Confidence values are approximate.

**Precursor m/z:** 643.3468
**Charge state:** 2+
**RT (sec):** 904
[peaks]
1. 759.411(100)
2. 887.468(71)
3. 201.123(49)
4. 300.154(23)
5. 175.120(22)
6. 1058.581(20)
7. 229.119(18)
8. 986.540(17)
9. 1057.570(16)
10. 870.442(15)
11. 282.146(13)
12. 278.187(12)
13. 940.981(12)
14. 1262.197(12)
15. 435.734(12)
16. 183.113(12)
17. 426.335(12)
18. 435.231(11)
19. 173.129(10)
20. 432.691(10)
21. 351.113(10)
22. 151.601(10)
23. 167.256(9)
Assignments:
175.12,y(1) +R
759.41,y(7)
887.47,y(8) +Q
986.54,y(9) +V
1057.57,y(10) +A
229.12,b(2) +EV
300.15,b(3) +A
870.44,y(8)-17
435.23,y(8)-18^2
435.73,y(8)-17^2
282.15,b(3)-18
201.12,a(2)
1058.58,y(10) iso1
Top candidate: EVAVQGSQLAQR, probable
PTMs: none; Elemental formula: C53H92N18O19; Error: +0.3 ppm; Bonds covered: 5 of 11; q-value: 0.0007; Protein: Signaling protein (CD630_29650, Q184F2); Organism: Clostridioides difficile; Neutral mass: 1284.679 Da; Residues the ladder does not order: E1-V2, G6-Q11

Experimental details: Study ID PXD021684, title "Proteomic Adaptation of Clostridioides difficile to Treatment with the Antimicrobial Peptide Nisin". The sample derives from Clostridioides difficile 630. The sample: strain: 630Δerm; genotype: wild type; material: cells; medium: brain heart infusion; treatment: none (control, before nisin); time: 0 min; extract: membrane fraction; method: Q Exactive, top10 DDA. Proteins were proteolysed with trypsin. Dissociation method: HCD.